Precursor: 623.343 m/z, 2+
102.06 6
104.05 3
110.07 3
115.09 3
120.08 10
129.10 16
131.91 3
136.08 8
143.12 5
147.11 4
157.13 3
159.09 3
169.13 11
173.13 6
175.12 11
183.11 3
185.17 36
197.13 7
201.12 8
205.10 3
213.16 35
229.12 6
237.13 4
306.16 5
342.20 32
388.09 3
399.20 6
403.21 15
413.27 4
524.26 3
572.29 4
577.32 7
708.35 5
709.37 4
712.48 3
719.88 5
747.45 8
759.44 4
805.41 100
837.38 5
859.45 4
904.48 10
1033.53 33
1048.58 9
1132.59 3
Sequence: LVEVPMGITMR
Confidence: near certain
Modifications: none
Formula: C54H96N14O15S2
Calculated mass: 1244.6621 Da
Intensity explained: 71%
Bonds covered: 8 of 10
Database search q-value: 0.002
Termini: one end was not made by the enzyme
Order not fixed by the main ion series: G7-T9
Annotated peaks:
- 102.06: imm E
- 104.05: imm M
- 169.13: int. VP-CO
- 175.12: y1
- 185.17: a2
- 197.13: int. VP
- 201.12: int. VE-CO
- 213.16: b2
- 229.12: int. VE
- 306.16: y2
- 342.20: b3
- 403.21: y7++
- 577.32: y5
- 708.35: y6
- 805.41: y7
- 904.48: y8
- 1033.53: y9
- 1132.59: y10

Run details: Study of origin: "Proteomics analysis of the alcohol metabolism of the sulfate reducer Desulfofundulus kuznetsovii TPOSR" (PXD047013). organism=Desulfofundulus sp. TPOSR. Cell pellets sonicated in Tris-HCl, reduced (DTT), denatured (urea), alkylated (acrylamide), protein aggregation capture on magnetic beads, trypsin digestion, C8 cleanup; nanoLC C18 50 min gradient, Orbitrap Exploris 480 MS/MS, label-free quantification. Conditions of this sample: strain: TPOSR (DSM 110707); genome: GCF_011393055.1; material: cells; treatment: lactate (20 mM) as electron donor; time: mid-exponential phase. The peptides come from proteins digested with trypsin. Note that the data were acquired on Orbitrap Exploris 480 with HCD fragmentation.